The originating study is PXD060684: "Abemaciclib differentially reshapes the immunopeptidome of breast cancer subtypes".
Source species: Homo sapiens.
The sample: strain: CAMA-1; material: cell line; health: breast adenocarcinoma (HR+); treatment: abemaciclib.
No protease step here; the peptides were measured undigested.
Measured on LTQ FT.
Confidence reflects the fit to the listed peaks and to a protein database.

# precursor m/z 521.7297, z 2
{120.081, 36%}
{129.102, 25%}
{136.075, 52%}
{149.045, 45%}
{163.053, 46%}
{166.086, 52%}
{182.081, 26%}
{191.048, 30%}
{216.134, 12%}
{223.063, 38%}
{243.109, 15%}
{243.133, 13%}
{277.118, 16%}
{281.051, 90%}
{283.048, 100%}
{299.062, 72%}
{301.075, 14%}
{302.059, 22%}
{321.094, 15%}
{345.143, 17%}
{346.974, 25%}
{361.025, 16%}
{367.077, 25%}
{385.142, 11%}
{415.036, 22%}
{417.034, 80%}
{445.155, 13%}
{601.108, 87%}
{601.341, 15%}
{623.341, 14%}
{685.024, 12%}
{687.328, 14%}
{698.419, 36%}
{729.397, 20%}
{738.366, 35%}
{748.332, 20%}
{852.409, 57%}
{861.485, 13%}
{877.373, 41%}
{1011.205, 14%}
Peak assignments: 166.09 y(1); 623.34 y(5); 738.37 y(6); 852.41 y(7); 191.05 b(2); 748.33 b(7); 877.37 b(8); 277.12 y(2)-H2O; 163.05 a(2); 120.08 immonium F
Rank 1: SCNDSKLEF (confidence 0.99)
Chemical formula: C43H67N11O17S | Calculated mass: 1041.4437 Da | Mass error: +1.1 ppm | Intensity explained: 27% | Bonds covered: 5 of 8 | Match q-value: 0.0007 | Protein match: Protein S100-A14 (S100A14, Q9HCY8) | Location: 73-81